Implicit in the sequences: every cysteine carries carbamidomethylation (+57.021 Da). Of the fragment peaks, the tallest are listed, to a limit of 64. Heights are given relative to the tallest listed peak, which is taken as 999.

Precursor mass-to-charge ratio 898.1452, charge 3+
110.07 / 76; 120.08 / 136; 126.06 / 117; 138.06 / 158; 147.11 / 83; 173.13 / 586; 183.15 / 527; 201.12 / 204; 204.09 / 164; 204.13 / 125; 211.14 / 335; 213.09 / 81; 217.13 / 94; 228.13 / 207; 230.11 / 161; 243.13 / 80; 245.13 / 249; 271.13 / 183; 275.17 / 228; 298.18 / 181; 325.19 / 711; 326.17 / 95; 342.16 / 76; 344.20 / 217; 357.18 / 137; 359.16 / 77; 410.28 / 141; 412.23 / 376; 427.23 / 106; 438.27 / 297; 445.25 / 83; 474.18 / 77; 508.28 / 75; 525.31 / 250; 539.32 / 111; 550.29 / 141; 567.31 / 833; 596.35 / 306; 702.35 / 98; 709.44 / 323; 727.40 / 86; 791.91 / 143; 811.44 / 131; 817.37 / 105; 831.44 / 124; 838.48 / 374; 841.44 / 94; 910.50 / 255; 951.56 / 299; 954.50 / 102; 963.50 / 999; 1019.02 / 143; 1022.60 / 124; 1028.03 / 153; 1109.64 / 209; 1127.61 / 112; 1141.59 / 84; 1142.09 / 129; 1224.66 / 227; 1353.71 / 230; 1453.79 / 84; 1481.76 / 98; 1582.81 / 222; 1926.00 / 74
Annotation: 147.11: y1 +K; 204.13: y2 +G; 275.17: y3 +A; 412.23: y4 +H; 525.31: y5 +L; 596.35: y6 +A; 709.44: y7 +L; 838.48: y8 +E; 951.56: y9 +L; 1022.60: y10 +A; 1109.64: y11 +S; 1224.66: y12 +D; 1353.71: y13 +E; 1481.76: y14 +Q; 1582.81: y15 +T; 791.91: y15^2; 841.44: y16^2 +V; 1926.00: y18 +PF; 963.50: y18^2; 1028.03: y19^2 +E; 1141.59: y21^2 +NL; 831.44: y23^3 +PL; 201.12: b2 +SL; 298.18: b3 +P; 954.50: y18-H2O^2; 1019.02: y19-H2O^2; 508.28: b5-NH3; 173.13: a2; 183.15: int(LP-CO); 211.14: int(LP); 217.13: int(PF-CO); 228.13: int(LN); 230.11: int(TQ); 243.13: int(LE); 245.13: int(PF); 325.19: int(PLN); 344.20: int(PFV); 357.18: int(NLE); 359.16: int(TQE); 438.27: int(LPLN); 445.25: int(PFVT); 474.18: int(TQED); 567.31: int(PLNLE); 702.35: int(PFVTQE); 110.07: H immonium; 120.08: F immonium; 1142.09: y21^2 13C
Suggested sequence: SLPLNLEPFVTQEDSALELALHAGK [almost certain]
Precursor mass error: +0.7 ppm | Matched intensity: 84% | Backbone bonds with an ion: 21 of 24 | Organism: Homo sapiens | Order not fixed by the main ion series: S1-L2, N5-L6, P8-F9

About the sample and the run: The sample material stems from Homo sapiens. Sample conditions: material: kidney tissue; method: LC-MS/MS, Q Exactive HF. Fragmentation type: HCD.